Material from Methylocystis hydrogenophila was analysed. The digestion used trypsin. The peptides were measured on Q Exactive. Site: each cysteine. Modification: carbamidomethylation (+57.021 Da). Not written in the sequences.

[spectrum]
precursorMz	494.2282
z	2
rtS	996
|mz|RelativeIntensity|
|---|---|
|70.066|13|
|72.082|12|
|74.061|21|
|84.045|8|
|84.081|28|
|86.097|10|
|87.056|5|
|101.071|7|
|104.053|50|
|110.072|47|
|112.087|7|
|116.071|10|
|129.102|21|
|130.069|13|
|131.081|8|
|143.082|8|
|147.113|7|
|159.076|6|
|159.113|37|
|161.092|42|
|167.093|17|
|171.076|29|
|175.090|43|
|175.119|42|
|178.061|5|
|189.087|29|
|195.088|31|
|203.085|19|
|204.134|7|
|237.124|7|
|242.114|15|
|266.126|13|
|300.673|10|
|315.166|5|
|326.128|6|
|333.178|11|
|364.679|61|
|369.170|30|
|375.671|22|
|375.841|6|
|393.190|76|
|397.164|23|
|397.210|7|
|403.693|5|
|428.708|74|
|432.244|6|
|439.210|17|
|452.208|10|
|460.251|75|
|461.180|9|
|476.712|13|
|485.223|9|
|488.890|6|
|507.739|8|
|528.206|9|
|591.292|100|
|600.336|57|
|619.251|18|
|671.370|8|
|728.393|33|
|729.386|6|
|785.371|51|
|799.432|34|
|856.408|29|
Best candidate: not identified
Measured neutral mass: 986.442 Da